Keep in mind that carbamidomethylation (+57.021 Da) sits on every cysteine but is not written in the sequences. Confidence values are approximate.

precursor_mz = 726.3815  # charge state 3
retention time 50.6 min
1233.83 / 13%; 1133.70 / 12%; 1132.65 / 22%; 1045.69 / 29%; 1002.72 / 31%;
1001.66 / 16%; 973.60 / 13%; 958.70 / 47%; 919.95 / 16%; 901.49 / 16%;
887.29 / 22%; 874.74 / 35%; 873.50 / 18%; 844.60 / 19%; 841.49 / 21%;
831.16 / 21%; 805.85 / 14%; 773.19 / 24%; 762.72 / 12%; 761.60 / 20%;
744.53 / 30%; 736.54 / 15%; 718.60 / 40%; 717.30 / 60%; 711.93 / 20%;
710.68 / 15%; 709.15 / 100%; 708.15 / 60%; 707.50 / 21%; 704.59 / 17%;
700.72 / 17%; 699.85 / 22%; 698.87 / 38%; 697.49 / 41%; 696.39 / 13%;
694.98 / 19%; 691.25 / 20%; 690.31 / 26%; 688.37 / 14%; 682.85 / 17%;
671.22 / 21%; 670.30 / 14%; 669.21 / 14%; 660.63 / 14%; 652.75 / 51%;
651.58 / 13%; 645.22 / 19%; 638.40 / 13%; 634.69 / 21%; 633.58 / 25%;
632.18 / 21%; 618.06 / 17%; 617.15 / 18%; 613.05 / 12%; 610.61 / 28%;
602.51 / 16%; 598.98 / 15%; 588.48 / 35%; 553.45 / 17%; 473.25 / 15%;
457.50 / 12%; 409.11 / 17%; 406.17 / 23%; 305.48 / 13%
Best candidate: SKKDATLEACAGALQNLTASK - 0.99
Share of listed intensity explained: 37%; Backbone bonds with an ion: 10 of 20; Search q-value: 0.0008; Organism: Mus musculus; Observed mass: 2176.123 Da; Order not fixed by the main ion series: K2-L7, C10-A11, N16-T18, A19-K21
Peak annotations:
ion	m/z
y3	305.48
b11^2	588.48
b12^2	617.15
y6	633.58
b13^2	652.75
y20^3	697.49
b14^2	709.15
y14^2	717.30
b7	744.53
y7	761.60
y7 iso1	762.72
b15^2	773.19
b8	873.50
y8	874.74
y10	1002.72
y20^2	1045.69
y12	1233.83

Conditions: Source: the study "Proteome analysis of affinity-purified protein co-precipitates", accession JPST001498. The sample originates from Mus musculus. Recorded for this sample: strain: 3T3-L1; material: pre-adipocyte cells; treatment: empty vector control; extract: tandem affinity purification (anti-FLAG then anti-JMJD1A). Proteins were proteolysed with trypsin. Run on LTQ Orbitrap Elite. Expect fragment mass errors of up to 0.5 m/z.